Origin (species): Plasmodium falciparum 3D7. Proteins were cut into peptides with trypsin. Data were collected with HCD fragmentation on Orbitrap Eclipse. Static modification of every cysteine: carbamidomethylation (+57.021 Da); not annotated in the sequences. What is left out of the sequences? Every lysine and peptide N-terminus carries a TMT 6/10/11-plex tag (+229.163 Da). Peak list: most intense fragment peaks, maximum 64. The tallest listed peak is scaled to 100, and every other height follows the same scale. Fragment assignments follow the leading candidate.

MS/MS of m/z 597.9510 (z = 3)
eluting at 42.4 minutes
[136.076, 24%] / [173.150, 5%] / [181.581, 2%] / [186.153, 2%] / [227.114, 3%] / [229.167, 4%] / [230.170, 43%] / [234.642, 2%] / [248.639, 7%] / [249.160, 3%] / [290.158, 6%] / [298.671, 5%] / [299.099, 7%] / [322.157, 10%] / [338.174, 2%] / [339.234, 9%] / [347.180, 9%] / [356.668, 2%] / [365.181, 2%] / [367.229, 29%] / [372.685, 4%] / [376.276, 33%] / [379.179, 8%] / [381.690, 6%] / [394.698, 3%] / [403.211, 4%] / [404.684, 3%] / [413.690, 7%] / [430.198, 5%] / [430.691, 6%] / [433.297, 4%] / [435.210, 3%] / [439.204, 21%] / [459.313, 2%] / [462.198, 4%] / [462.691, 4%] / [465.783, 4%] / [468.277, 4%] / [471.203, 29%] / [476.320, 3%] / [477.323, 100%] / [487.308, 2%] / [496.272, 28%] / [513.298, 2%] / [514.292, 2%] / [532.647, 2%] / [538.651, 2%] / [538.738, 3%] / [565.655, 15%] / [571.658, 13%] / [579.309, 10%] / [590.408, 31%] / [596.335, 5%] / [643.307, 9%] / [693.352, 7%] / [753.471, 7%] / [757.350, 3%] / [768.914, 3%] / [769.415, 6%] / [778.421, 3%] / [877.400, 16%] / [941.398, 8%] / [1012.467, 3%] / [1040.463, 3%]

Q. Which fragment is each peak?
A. 376.276 y1; 477.323 y2; 590.408 y3; 753.471 y4; 367.229 b1; 496.272 b2; 248.639 b2^2+; 643.307 b3; 322.157 b3^2+; 757.350 b4; 379.179 b4^2+; 459.313 y2-H2O; 579.309 b3-CH4SO; 693.352 b4-CH4SO; 413.690 b5-H3PO4^2+; 941.398 b6-H3PO4; 471.203 b6-H3PO4^2+; 339.234 a1; 468.277 a2; 136.076 immonium Y; 230.170 cleaved tag

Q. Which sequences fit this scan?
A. {"HEM[Oxidation]NS[Phospho]DYITK": "99%"}